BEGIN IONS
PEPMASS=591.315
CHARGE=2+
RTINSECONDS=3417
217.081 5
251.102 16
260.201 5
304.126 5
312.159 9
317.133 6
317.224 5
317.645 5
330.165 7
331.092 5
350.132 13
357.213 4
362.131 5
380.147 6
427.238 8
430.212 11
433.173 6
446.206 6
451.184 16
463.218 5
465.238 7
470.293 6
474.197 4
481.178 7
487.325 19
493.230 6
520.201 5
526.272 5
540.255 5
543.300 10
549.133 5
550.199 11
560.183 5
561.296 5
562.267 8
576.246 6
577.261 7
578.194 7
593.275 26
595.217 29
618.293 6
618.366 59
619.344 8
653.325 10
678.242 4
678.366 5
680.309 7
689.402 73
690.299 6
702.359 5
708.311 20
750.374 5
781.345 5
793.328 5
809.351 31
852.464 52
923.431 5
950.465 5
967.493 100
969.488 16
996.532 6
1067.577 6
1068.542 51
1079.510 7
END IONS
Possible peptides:
* LTDYAMNILK (very high, 99%)
Elemental formula: C53H88N12O16S | Cleavages seen: 7 of 9 | Stretches of unproven order: I8-K10
Peak identities: int(TD) 217.08 | b3-H2O 312.16 | b3 330.17 | int(DYA) 350.13 | int(TDY) 380.15 | int(AMNI) 430.21 | int(TDYA) 451.18 | a4 465.24 | y4-NH3 470.29 | int(DYAM) 481.18 | y4 487.33 | b4 493.23 | y5 618.37 | y6 689.40 | b7 809.35 | y7 852.46 | y8-NH3 950.47 | y8 967.49 | y9 1068.54

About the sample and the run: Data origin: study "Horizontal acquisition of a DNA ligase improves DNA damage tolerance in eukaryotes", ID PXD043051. Sample species: Adineta vaga. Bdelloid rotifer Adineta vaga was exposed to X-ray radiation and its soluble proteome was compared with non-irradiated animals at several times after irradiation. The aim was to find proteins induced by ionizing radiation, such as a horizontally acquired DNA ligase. Sample conditions: material: whole animal soluble protein extract. The protease here was trypsin. The spectra were recorded on timsTOF Pro.